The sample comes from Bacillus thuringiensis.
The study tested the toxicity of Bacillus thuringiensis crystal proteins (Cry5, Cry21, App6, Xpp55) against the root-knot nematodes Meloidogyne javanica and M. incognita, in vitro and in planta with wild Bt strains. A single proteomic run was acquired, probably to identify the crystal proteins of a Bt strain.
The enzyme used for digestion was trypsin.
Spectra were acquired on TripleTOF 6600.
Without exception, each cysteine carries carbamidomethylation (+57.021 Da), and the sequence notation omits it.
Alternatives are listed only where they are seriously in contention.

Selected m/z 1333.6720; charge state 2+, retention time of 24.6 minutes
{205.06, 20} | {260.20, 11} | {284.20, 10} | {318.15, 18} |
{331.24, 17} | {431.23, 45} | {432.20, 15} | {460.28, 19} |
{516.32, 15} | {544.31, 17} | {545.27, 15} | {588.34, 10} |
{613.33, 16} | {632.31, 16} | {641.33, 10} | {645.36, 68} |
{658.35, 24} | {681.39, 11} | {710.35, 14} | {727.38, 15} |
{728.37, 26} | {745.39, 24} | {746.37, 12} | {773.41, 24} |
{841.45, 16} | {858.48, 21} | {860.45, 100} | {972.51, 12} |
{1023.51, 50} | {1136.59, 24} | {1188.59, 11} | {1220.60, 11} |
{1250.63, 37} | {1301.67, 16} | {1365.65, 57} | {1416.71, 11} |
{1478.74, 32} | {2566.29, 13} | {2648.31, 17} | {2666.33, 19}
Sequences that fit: {"IIGM(+15.99)LNSINTDIDNLYSQGQEAIK": 0.99}
Mods: oxidation on M4; Chemical formula: C114H188N30O41S; Monoisotopic mass: 2665.3269 Da; Explained intensity: 87%; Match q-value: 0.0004; Precursor neutral mass: 2665.329 Da
Peaks accounted for: 205.06 internal GM(+15.99), 260.20 y2+, 284.20 b3+, 318.15 internal IGM(+15.99), 331.24 y3+, 431.23 b4+, 460.28 y4+, 516.32 a5+, 544.31 b5+, 588.34 y5+, 641.33 b6-NH3+, 645.36 y6+, 658.35 b6+, 681.39 b7-CH4SO+, 727.38 b7-H2O+, 728.37 b7-NH3+, 745.39 b7+, 773.41 y7+, 841.45 b8-NH3+, 858.48 b8+, 860.45 y8+, 972.51 b9+, 1023.51 y9+, 1136.59 y10+, 1188.59 b11+, 1220.60 y22++, 1250.63 y11+, 1301.67 b12+, 1365.65 y12+, 1416.71 b13+, 1478.74 y13+, 2666.33 parent+